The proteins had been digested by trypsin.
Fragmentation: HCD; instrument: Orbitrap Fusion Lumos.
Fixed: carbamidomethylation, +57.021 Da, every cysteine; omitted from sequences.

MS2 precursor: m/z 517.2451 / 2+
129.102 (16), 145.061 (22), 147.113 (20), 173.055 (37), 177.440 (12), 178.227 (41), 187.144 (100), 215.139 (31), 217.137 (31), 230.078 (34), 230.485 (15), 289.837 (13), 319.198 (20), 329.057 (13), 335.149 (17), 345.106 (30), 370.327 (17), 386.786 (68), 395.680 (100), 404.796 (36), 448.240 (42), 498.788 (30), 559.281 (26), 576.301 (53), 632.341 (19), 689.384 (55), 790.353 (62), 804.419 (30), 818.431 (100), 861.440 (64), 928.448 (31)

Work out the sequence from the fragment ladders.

The precursor ion at m/z 517.2451 carries charge 2+, so its neutral mass is 1032.476 Da.

The y series is read from the C-terminus and starts from water plus a proton (19.018):
y1 147.113: +128.095 = K
y3 319.198: +172.085 = a gap consistent with A + T
y4 448.240: +129.042 = E
y5 576.301: +128.061 = Q
y6 689.384: +113.083 = L/I
y7 804.419: +115.035 = D
y8 861.440: +57.021 = G
Last y ion to MH+: 172.04 = a gap consistent with D + G

With a proton (1.007) as the starting point, the b ladder from the N-terminus reads:
b2 173.055: +172.048 = a gap consistent with D + G
b3 230.078: +57.023 = G
b4 345.106: +115.028 = D

Together the steps give <172.048>GDLQE<172.085>K, with each open stretch written as its mass. L = Leu or Ile.

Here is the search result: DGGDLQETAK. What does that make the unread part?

- DG: calculated 172.048, observed 172.048
- TA: calculated 172.085, observed 172.085
Its calculated mass is 1032.472 Da, and the precursor gives 1032.476.

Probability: 0.99
Labelled peaks: y1 at 147.113; y3 at 319.198; y4 at 448.240; y5 at 576.301; y6 at 689.384; y7 at 804.419; y8 at 861.440; b2 at 173.055; b3 at 230.078; b4 at 345.106; y1-18 at 129.102; y5-17 at 559.281; a2 at 145.061